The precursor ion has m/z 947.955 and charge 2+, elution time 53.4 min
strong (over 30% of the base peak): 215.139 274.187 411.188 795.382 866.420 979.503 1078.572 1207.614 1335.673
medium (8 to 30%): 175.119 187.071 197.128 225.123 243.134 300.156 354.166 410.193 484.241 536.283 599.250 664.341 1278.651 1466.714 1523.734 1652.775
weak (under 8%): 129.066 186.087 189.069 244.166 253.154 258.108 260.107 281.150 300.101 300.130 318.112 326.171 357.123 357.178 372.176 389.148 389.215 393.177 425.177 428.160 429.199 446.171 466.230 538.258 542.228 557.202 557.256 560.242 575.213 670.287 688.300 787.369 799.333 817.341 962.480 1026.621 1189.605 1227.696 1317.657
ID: ELEGMGAEVLAMQFDVR (0.99)
Modified residues: none | Share of listed intensity explained: 87% | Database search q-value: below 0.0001 | Neutral mass: 1893.895 Da | Order taken from the database: E1-L2
Fragment ions: y2 = 274.187 | y12 = 1335.673 | y8 = 979.503 | y7 = 866.420 | y9 = 1078.572 | y10 = 1207.614 | a2 = 215.139 | y6 = 795.382 | b4-H2O = 411.188 | y11 = 1278.651 | y14 = 1523.734 | b2-H2O = 225.123 | EG internal = 187.071 | b2 = 243.134 | y5 = 664.341 | y1 = 175.119 | b6-H2O = 599.250 | y13 = 1466.714 | y4 = 536.283 | b3-H2O = 354.166 | LEG internal = 300.156 | y15 = 1652.775 | EGM-H2O internal = 300.101 | b7-H2O = 670.287 | y3 = 389.215 | GAE internal = 258.108 | EGM internal = 318.112 | b5-H2O = 542.228 | b8 = 817.341 | GAEV internal = 357.178 | b4 = 429.199 | b8-H2O = 799.333 | MGAE internal = 389.148 | MQ internal = 260.107 | y10-H2O = 1189.605 | y8-NH3 = 962.480 | y12-H2O = 1317.657 | b3 = 372.176 | GA internal = 129.066 | GM internal = 189.069 | b5 = 560.242 | b7 = 688.300

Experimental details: The specimen is from Prevotella intermedia ATCC 25611 = DSM 20706. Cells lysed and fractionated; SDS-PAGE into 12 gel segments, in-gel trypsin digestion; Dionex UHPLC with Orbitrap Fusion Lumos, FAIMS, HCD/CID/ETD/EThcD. Recorded for this sample: strain: ATCC 25611. The enzyme used for digestion was trypsin. Instrument = Orbitrap Fusion Lumos.